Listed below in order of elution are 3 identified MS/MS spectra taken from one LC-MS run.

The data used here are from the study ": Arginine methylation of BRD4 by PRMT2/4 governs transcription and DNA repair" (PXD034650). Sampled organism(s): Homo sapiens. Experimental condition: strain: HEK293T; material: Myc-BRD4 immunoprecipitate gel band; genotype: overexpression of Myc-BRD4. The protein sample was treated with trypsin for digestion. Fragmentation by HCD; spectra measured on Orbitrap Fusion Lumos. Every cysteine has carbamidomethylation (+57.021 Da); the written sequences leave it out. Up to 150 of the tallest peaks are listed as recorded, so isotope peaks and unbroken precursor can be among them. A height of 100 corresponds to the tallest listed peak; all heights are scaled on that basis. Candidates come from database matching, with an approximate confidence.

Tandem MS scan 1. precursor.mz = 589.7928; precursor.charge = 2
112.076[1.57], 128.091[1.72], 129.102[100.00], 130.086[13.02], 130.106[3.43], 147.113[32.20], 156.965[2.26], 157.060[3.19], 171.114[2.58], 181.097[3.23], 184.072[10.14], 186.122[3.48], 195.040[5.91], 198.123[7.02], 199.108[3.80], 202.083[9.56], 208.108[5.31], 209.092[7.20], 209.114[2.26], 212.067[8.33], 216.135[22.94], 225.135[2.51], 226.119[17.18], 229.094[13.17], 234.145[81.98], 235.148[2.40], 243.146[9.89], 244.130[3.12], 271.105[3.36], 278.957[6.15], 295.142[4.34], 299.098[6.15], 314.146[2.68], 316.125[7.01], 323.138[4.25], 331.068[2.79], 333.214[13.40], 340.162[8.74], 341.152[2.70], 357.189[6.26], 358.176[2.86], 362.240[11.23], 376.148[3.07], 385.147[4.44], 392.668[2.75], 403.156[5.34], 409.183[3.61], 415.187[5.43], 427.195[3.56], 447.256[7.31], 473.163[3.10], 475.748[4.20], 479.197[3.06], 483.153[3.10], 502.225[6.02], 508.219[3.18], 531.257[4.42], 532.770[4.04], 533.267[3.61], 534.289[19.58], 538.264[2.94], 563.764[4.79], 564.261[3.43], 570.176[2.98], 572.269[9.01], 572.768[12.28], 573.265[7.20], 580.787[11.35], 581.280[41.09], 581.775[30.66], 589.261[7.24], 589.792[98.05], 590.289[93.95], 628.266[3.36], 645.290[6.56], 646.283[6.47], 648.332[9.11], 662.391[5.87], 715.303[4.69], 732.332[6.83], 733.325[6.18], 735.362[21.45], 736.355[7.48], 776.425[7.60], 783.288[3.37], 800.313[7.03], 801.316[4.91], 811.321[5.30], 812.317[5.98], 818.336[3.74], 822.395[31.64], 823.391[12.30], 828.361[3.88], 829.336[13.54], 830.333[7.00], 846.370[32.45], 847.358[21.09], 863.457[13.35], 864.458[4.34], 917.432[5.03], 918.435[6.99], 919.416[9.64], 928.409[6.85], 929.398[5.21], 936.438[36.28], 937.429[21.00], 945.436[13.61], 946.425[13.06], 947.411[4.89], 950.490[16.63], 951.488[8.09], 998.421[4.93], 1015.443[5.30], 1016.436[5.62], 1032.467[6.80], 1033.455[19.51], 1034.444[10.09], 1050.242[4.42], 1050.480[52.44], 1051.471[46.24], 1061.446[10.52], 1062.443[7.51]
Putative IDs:
1. KNNSSNSNVSK 0.99
Elemental formula: C45H79N17O20; Precursor mass error: +2.0 ppm; Bonds covered: 10 of 10; Taxon: Homo sapiens
Fragment annotation: 129.102 -> y1-18 | 589.792 -> prec^2 | 590.289 -> prec^2 13C | 234.145 -> y2 | 1050.480 -> y10 | 581.280 -> prec-17^2 | 936.438 -> y9 | 846.370 -> b8 | 147.113 -> y1 | 822.395 -> y8 | 216.135 -> y2-18 | 735.362 -> y7 | 534.289 -> y5 | 1033.455 -> y10-17 | 226.119 -> b2-17 | 945.436 -> b9 | 829.336 -> b8-17 | 333.214 -> y3 | 229.094 -> internal NN | 130.086 -> y1-17 | 823.391 -> y8 13C | 580.787 -> prec-18^2 | 184.072 -> internal NS-18 | 243.146 -> b2 | 919.416 -> y9-17 | 202.083 -> internal NS | 648.332 -> y6 | 340.162 -> b3-17 | 447.256 -> y4 | 316.125 -> internal NNS | 830.333 -> b8-17 13C | 918.435 -> y9-18 | 928.409 -> b9-17 | 732.332 -> b7 | 1032.467 -> b10 | 645.290 -> b6 | 357.189 -> b3 | 403.156 -> internal NNSS | 1015.443 -> b10-17 | 715.303 -> b7-17 | 531.257 -> b5 | 828.361 -> b8-18 | 427.195 -> b4-17 | 130.106 -> y1-18 13C | 628.266 -> b6-17 | 376.148 -> internal SSNS | 314.146 -> b6-18^2 | 225.135 -> b2-18 | 235.148 -> y2 13C

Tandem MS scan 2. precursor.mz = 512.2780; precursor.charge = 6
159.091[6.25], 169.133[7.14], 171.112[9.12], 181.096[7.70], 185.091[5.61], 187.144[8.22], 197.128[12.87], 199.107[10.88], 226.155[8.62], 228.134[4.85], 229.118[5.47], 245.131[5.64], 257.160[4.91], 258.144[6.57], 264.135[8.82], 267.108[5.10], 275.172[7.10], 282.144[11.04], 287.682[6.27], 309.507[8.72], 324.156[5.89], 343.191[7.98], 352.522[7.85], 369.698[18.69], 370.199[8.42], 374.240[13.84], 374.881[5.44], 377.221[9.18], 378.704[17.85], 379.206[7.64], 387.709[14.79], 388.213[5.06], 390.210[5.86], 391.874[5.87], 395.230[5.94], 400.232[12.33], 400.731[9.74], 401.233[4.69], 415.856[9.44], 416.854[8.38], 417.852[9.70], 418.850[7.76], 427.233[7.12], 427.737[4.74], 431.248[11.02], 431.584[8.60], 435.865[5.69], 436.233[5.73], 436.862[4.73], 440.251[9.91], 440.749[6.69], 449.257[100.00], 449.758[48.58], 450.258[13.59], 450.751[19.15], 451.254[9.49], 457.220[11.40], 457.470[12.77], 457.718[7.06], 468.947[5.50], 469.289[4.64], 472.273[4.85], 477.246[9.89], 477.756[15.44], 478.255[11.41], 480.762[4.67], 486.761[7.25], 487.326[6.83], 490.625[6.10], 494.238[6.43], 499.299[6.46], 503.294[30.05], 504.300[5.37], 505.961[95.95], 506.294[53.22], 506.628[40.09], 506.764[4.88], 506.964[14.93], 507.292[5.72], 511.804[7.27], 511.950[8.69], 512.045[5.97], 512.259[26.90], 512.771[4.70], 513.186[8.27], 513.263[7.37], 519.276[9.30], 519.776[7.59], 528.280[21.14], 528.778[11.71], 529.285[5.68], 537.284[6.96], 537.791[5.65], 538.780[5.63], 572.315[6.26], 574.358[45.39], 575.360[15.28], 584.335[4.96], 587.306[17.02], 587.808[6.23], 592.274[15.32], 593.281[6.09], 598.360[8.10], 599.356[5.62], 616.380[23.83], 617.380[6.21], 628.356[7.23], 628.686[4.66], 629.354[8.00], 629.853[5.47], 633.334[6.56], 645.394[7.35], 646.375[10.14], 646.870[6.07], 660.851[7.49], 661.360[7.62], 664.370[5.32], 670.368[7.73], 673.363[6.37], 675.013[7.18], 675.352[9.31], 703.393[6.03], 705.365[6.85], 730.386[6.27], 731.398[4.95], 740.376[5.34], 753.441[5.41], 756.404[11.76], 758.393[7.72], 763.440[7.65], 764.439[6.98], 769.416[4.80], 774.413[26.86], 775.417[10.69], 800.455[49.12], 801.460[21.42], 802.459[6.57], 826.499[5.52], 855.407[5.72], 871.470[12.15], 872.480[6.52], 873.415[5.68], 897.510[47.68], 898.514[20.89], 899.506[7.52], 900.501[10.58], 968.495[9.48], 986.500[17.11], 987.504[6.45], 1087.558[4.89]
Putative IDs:
1. RKADTTTPTTIDPIHEPPSLPPEPKTTK 0.90
Elemental formula: C135H222N36O45; Precursor mass error: +1.7 ppm; Bonds covered: 13 of 27; Taxon: Homo sapiens
Fragment annotation: 449.257 -> y8^2 | 800.455 -> y7 | 449.758 -> y8^2 13C | 897.510 -> y8 | 574.358 -> y5 | 774.413 -> b7 | 801.460 -> y7 13C | 528.280 -> b10-18^2 | 898.514 -> y8 13C | 378.704 -> b7-18^2 | 986.500 -> b18^2 | 477.756 -> b9-18^2 | 575.360 -> y5 13C | 387.709 -> b7^2 | 450.258 -> y8^2 13C2 | 871.470 -> b8 | 756.404 -> b14^2 | 528.778 -> b10-18^2 13C | 478.255 -> b9-18^2 13C | 282.144 -> internal PPS | 431.248 -> y12^3 | 775.417 -> b7 13C | 646.375 -> y12^2 | 440.251 -> y8-18^2 | 477.246 -> internal PIHE | 264.135 -> internal PPS-18 | 431.584 -> y12^3 13C | 379.206 -> b7-18^2 13C | 486.761 -> b9^2 | 427.233 -> b8-18^2 | 537.284 -> b10^2 | 440.749 -> y8-18^2 13C | 802.459 -> y7 13C2 | 872.480 -> b8 13C | 673.363 -> b6 | 287.682 -> y5^2 | 572.315 -> b5 | 703.393 -> y6 | 395.230 -> internal PPSL | 324.156 -> internal EPP | 436.233 -> b8^2 | 529.285 -> b10-18^2 13C2 | 537.791 -> b10^2 13C | 388.213 -> b7^2 13C | 427.737 -> b8-18^2 13C

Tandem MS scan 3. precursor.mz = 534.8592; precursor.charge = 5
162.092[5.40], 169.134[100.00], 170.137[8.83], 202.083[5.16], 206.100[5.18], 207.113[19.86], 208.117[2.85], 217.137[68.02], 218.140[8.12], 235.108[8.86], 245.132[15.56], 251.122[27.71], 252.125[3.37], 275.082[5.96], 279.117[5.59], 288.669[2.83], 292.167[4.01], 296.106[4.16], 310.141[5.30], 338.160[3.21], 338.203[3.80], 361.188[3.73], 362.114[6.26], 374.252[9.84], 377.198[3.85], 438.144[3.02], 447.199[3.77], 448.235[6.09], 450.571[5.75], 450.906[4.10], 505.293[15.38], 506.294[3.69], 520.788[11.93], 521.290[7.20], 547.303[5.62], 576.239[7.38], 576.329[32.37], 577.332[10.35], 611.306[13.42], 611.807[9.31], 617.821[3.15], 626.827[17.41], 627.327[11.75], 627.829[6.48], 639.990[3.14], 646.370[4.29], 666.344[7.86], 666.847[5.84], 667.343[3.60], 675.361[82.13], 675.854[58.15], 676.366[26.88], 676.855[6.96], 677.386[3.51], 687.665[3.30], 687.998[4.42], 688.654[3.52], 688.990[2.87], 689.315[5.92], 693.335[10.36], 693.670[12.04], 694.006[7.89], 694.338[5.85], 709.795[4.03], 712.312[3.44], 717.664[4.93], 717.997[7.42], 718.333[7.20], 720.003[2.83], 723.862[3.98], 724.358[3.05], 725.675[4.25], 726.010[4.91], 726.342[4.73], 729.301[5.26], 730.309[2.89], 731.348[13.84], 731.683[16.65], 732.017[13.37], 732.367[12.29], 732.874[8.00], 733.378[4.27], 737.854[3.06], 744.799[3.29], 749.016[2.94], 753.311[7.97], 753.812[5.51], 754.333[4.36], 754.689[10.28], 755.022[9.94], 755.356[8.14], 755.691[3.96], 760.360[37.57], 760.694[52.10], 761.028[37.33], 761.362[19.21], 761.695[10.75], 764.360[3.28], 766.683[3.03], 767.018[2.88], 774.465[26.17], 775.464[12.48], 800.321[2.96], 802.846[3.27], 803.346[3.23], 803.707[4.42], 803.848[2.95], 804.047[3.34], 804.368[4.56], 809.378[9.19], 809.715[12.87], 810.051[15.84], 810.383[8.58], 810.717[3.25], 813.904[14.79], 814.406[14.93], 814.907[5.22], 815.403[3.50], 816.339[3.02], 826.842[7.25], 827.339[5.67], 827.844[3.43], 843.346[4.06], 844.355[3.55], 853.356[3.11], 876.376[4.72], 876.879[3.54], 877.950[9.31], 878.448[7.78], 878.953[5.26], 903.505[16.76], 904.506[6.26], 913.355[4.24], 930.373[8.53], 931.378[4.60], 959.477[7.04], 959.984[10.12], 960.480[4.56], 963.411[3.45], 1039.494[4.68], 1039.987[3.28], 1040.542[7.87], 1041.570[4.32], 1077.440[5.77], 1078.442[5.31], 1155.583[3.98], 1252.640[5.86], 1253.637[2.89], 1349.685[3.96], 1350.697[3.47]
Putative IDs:
1. LMFSNCYKYNPPDHEVVAMARK 0.99
Elemental formula: C118H180N32O33S3; Precursor mass error: +1.6 ppm; Bonds covered: 18 of 21
Fragment annotation: 675.361 -> y12^2 | 217.137 -> a2 | 760.694 -> y19^3 13C | 760.360 -> y19^3 | 761.028 -> y19^3 13C2 | 576.329 -> y5 | 251.122 -> internal MF-28 | 774.465 -> y7 | 207.113 -> internal FS-28 | 761.362 -> y19^3 13C3 | 626.827 -> y11^2 | 903.505 -> y8 | 731.683 -> y18^3 13C | 810.051 -> y20^3 13C2 | 245.132 -> b2 | 505.293 -> y4 | 814.406 -> y14^2 13C | 813.904 -> y14^2 | 731.348 -> y18^3 | 732.017 -> y18^3 13C2 | 809.715 -> y20^3 13C | 775.464 -> y7 13C | 732.367 -> y13^2 | 693.670 -> y17^3 13C | 520.788 -> y9^2 | 627.327 -> y11^2 13C | 693.335 -> y17^3 | 577.332 -> y5 13C | 959.984 -> y16^2 13C | 374.252 -> y3 | 877.950 -> y15^2 | 809.378 -> y20^3 | 235.108 -> internal FS | 810.383 -> y20^3 13C3 | 218.140 -> a2 13C | 732.874 -> y13^2 13C | 753.311 -> b6 | 694.006 -> y17^3 13C2 | 666.344 -> y12-18^2 | 878.448 -> y15^2 13C | 576.239 -> b5-17 | 521.290 -> y9^2 13C | 959.477 -> y16^2 | 627.829 -> y11^2 13C2 | 362.114 -> internal SNC | 904.506 -> y8 13C | 275.082 -> internal NC | 1252.640 -> y11 | 694.338 -> y17^3 13C3 | 666.847 -> y12-18^2 13C | 450.571 -> y12^3 | 279.117 -> internal MF | 310.141 -> internal PPD | 878.953 -> y15^2 13C2 | 814.907 -> y14^2 13C2 | 202.083 -> internal SN | 1039.494 -> y17^2 | 960.480 -> y16^2 13C2 | 733.378 -> y13^2 13C2 | 450.906 -> y12^3 13C | 292.167 -> internal YK | 1155.583 -> y10 | 723.862 -> y13-17^2 | 1349.685 -> y12 | 338.203 -> y6^2 | 447.199 -> internal PPDH | 506.294 -> y4 13C | 667.343 -> y12-18^2 13C2 | 815.403 -> y14^2 13C3 | 1350.697 -> y12 13C | 252.125 -> internal MF-28 13C | 1039.987 -> y17^2 13C | 617.821 -> y11-18^2 | 639.990 -> y16^3 | 724.358 -> y13-17^2 13C | 438.144 -> internal NCY | 1253.637 -> y11 13C | 208.117 -> internal FS-28 13C | 288.669 -> y5^2